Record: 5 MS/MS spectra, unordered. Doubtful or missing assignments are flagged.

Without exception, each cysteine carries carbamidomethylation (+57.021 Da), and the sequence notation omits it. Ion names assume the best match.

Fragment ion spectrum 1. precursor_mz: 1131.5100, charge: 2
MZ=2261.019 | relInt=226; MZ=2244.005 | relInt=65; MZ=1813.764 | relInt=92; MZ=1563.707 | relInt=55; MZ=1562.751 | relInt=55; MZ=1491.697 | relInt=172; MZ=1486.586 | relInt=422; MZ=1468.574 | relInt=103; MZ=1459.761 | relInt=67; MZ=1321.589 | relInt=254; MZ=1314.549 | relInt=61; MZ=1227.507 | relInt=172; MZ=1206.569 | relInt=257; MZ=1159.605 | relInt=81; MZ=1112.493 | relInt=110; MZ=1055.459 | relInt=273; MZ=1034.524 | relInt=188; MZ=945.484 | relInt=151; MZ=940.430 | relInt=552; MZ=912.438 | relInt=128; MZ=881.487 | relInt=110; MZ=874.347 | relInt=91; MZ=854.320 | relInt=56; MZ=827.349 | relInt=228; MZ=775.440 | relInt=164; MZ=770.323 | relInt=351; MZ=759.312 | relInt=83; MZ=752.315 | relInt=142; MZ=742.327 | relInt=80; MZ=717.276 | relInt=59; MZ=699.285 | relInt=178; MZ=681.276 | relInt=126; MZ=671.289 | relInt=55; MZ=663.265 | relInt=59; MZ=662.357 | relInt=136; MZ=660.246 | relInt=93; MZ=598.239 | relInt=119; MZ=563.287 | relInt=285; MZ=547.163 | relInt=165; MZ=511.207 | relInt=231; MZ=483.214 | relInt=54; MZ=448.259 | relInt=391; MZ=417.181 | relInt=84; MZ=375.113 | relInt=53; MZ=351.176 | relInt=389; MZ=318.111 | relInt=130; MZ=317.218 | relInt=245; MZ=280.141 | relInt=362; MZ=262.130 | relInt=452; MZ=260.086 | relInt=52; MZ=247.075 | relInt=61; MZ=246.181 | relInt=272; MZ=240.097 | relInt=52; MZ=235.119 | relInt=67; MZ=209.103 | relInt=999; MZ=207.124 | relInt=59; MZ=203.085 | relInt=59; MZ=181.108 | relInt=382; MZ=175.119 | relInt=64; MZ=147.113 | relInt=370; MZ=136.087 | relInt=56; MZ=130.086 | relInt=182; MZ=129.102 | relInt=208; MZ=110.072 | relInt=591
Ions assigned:
| m/z | ion |
|---|---|
| 147.113 | y1 |
| 246.181 | y2 |
| 317.218 | y3 |
| 448.259 | y4 |
| 563.287 | y5 |
| 662.357 | y6 |
| 775.440 | y7 |
| 1034.524 | y10 |
| 1206.569 | y12 |
| 1321.589 | y13 |
| 1491.697 | y15 |
| 1562.751 | y16 |
| 209.103 | b2 |
| 280.141 | b3 |
| 351.176 | b4 |
| 511.207 | b5 |
| 598.239 | b6 |
| 699.285 | b7 |
| 770.323 | b8 |
| 827.349 | b9 |
| 940.430 | b10 |
| 1055.459 | b11 |
| 1227.507 | b13 |
| 1314.549 | b14 |
| 1486.586 | b16 |
| 1813.764 | b19 |
| 129.102 | y1-H2O |
| 130.086 | y1-NH3 |
| 262.130 | b3-H2O |
| 681.276 | b7-H2O |
| 752.315 | b8-H2O |
| 1468.574 | b16-H2O |
| 181.108 | a2 |
| 483.214 | a5 |
| 671.289 | a7 |
| 742.327 | a8 |
| 912.438 | a10 |
| 2261.019 | precursor |
| 203.085 | MA internal |
| 247.075 | DM internal |
| 260.086 | GDS internal |
| 318.111 | DMA internal |
| 375.113 | DGDS internal |
| 417.181 | VDMA internal |
| 110.072 | immonium H |
Suggested sequence: HAAACSTAGIDGDSGDIVDMAVK with an M+1 precursor
Probability correct: 99%
Mods: only the fixed ones

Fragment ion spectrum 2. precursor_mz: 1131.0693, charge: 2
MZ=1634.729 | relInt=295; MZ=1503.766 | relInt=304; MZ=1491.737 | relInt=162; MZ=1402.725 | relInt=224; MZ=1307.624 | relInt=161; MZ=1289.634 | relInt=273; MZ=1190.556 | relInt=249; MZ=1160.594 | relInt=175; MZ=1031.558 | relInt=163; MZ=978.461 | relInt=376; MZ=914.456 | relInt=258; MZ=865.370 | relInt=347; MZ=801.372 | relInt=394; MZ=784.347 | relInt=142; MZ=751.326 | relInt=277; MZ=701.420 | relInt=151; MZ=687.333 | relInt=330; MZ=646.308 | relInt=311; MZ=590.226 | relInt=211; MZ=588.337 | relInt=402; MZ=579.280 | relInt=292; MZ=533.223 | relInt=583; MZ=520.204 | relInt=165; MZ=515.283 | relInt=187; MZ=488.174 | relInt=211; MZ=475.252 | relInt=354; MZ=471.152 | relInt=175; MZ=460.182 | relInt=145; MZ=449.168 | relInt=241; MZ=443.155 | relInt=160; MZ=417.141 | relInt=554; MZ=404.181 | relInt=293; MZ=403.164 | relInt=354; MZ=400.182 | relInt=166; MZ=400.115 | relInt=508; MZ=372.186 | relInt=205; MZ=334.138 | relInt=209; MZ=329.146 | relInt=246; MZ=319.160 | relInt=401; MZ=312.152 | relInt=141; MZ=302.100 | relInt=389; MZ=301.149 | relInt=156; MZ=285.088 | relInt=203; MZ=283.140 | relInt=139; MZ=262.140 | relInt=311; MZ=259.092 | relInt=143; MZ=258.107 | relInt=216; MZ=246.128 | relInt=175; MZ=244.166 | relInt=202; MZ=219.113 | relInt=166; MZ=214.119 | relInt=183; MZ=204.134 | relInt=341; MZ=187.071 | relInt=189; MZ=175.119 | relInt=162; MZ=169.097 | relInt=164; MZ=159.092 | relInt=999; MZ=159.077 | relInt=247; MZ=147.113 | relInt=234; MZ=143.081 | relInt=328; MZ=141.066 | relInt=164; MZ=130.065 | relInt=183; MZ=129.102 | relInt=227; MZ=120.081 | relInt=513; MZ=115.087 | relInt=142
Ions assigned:
| m/z | ion |
|---|---|
| 147.113 | y1 |
| 262.140 | y2 |
| 475.252 | y4 |
| 588.337 | y5 |
| 701.420 | y6 |
| 1031.558 | y9 |
| 1160.594 | y10 |
| 1289.634 | y11 |
| 1402.725 | y12 |
| 1503.766 | y13 |
| 143.081 | b2 |
| 214.119 | b3 |
| 329.146 | b4 |
| 400.182 | b5 |
| 129.102 | y1-H2O |
| 115.087 | a2 |
| 301.149 | a4 |
| 372.186 | a5 |
| 258.107 | AAN[Deamidated] internal |
Suggested sequence: AAAN[Deamidated]ASTGLTLEEAMQILNVDK
Probability correct: 90%
Mods: deamidation on N4

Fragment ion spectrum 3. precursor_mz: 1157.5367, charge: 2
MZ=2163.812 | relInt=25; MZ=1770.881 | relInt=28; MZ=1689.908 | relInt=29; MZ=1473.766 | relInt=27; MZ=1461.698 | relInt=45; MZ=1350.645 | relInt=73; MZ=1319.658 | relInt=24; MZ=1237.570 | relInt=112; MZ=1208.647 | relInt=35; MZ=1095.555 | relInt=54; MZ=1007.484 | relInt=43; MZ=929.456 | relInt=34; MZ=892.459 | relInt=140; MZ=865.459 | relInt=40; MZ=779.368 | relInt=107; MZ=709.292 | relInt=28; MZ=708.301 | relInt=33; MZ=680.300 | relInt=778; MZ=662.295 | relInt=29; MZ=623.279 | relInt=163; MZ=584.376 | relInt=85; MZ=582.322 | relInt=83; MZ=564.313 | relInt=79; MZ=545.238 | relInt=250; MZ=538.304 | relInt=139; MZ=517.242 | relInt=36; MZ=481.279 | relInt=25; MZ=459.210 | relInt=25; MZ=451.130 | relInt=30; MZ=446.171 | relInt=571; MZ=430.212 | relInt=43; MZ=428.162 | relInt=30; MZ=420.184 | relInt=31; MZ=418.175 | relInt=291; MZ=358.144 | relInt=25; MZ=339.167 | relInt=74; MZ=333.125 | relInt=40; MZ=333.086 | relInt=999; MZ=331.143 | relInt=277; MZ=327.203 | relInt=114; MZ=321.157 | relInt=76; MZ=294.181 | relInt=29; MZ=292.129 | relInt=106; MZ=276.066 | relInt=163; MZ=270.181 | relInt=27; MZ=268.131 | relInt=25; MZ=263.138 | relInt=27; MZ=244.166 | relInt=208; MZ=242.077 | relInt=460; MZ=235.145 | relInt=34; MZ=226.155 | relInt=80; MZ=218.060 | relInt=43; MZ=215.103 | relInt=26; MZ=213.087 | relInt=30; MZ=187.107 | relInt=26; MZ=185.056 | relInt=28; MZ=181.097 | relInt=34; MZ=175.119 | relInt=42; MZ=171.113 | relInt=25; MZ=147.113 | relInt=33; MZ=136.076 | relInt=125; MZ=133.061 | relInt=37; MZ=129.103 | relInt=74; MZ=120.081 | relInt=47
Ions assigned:
| m/z | ion |
|---|---|
| 147.113 | y1 |
| 244.166 | y2 |
| 623.279 | y5 |
| 680.300 | y6 |
| 779.368 | y7 |
| 892.459 | y8 |
| 1007.484 | y9 |
| 1237.570 | y11 |
| 1350.645 | y12 |
| 276.066 | b2 |
| 333.086 | b3 |
| 446.171 | b4 |
| 545.238 | b5 |
| 708.301 | b6 |
| 129.103 | y1-H2O |
| 226.155 | y2-H2O |
| 327.203 | y3-H3PO4 |
| 582.322 | y6-H3PO4 |
| 662.295 | y6-H2O |
| 1461.698 | y13-NH3 |
| 428.162 | b4-H2O |
| 418.175 | a4 |
| 517.242 | a5 |
| 171.113 | GL internal |
| 218.060 | CG internal |
| 235.145 | VY-CO internal |
| 263.138 | VY internal |
| 270.181 | GLV internal |
| 292.129 | YQ internal |
| 331.143 | CGL internal |
| 420.184 | YQQ internal |
| 430.212 | CGLV internal |
| 459.210 | LTED internal |
| 136.076 | immonium Y |
Suggested sequence: DCGLVYQQLTEDLVGPTT[Phospho]PK
Probability correct: 95%
Mods: phosphorylation on T18

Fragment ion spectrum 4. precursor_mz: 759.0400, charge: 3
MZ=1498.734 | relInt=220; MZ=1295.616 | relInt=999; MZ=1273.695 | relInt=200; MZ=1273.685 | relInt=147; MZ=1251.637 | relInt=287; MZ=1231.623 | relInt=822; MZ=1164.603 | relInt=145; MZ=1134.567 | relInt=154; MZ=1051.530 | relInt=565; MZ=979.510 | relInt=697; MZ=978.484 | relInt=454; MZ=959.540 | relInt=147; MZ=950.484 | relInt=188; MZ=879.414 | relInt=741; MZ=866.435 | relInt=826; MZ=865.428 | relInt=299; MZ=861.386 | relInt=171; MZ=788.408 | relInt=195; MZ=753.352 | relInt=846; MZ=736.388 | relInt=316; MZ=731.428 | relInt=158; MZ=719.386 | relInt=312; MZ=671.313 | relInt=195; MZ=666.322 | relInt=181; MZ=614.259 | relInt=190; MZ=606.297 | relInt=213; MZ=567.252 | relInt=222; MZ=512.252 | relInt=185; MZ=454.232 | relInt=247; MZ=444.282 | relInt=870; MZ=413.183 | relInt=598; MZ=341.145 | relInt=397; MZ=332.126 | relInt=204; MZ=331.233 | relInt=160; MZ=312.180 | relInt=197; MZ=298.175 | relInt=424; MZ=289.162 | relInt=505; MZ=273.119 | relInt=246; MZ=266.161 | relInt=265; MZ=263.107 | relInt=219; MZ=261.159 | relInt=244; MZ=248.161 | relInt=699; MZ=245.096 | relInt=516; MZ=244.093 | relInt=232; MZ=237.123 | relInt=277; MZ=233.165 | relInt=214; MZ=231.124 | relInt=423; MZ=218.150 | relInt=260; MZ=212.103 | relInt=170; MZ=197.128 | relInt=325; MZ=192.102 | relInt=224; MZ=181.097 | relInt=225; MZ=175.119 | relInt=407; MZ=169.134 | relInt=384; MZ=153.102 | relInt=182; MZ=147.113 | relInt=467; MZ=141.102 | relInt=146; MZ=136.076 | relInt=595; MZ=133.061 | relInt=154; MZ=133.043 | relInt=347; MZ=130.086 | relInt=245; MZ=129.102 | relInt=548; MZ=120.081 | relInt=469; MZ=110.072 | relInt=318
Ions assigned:
| m/z | ion |
|---|---|
| 147.113 | y1 |
| 218.150 | y2 |
| 331.233 | y3 |
| 736.388 | y6 |
| 865.428 | y7 |
| 1051.530 | y9 |
| 1295.616 | y11 |
| 266.161 | b2 |
| 606.297 | b5 |
| 719.386 | b6 |
| 879.414 | b7 |
| 978.484 | b8 |
| 129.102 | y1-H2O |
| 130.086 | y1-NH3 |
| 1134.567 | y10-CH4SO |
| 1231.623 | y11-CH4SO |
| 950.484 | a8 |
| 332.126 | PM[Oxidation]S internal |
| 341.145 | PNE internal |
| 454.232 | PNEI internal |
| 614.259 | PNEIC internal |
| 110.072 | immonium H |
| 120.081 | immonium F |
| 133.043 | immonium C(cam) |
| 866.435 | y7+i |
Suggested sequence: KHPNEICVPM[Oxidation]SVEFEELAK with an M+2 precursor
Probability correct: 50%
Other candidates: KHPNEICVPM[Oxidation]SVEFEEIAK with an M+2 precursor (prob. 50%)
The sequence fits with Ile and with Leu.

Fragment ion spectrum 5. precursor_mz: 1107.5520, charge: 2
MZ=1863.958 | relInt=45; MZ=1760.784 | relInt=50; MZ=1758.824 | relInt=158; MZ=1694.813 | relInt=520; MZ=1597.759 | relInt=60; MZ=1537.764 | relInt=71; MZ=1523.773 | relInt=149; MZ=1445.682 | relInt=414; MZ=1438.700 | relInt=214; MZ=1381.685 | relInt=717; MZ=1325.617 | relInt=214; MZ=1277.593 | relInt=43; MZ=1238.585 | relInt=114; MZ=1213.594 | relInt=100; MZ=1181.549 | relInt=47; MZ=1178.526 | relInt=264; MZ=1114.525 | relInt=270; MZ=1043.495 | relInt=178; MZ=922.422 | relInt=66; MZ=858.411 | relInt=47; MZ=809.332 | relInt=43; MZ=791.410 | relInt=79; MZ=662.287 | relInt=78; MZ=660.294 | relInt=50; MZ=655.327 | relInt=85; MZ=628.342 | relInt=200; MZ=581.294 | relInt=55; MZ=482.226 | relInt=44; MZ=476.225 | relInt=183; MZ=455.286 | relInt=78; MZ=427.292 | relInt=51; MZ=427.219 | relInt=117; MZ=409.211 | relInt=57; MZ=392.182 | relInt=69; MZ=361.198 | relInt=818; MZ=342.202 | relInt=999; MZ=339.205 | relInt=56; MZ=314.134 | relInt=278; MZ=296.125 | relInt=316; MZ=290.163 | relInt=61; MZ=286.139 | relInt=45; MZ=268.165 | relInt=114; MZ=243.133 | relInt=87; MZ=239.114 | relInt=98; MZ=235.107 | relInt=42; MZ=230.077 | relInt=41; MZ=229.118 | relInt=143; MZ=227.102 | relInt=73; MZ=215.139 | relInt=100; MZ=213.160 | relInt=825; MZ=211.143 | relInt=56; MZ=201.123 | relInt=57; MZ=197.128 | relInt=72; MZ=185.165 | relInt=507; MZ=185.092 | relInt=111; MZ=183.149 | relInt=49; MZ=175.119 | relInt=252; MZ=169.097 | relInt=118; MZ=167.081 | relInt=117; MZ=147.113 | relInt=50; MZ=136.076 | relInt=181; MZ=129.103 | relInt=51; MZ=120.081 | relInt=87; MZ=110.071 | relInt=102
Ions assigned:
| m/z | ion |
|---|---|
| 175.119 | y1 |
| 361.198 | y2 |
| 476.225 | y3 |
| 662.287 | y5 |
| 809.332 | y6 |
| 1178.526 | y10 |
| 1277.593 | y11 |
| 1445.682 | y13 |
| 1758.824 | y16 |
| 213.160 | b2 |
| 342.202 | b3 |
| 455.286 | b4 |
| 858.411 | y7-CH4SO |
| 1043.495 | y9-CH4SO |
| 1114.525 | y10-CH4SO |
| 1213.594 | y11-CH4SO |
| 1381.685 | y13-CH4SO |
| 1597.759 | y15-CH4SO |
| 1694.813 | y16-CH4SO |
| 185.165 | a2 |
| 427.292 | a4 |
| 167.081 | PS-H2O internal |
| 169.097 | PA internal |
| 183.149 | LP-CO internal |
| 185.092 | PS internal |
| 201.123 | VE-CO internal |
| 211.143 | LP internal |
| 215.139 | EL-CO internal |
| 227.102 | EP internal |
| 229.118 | VE internal |
| 243.133 | EL internal |
| 268.165 | PAV internal |
| 296.125 | PSE-H2O internal |
| 314.134 | PSE internal |
| 339.205 | PAVA internal |
| 427.219 | ELPS internal |
| 482.226 | PSEPA internal |
| 581.294 | PSEPAV internal |
Suggested sequence: IVELPSEPAVAGQLM[Oxidation]ADDWR with an M+1 precursor
Probability correct: 99%
Mods: oxidation on M15

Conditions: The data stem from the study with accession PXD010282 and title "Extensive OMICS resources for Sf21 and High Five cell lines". The study's record names Spodoptera frugiperda and Trichoplusia ni. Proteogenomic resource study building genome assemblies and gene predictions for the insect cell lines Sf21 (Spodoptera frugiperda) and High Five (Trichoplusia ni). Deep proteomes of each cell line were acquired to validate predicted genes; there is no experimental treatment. The peptides come from proteins digested with trypsin. Fragment m/z values are singly charged equivalents where a charge could be assigned, and as recorded otherwise.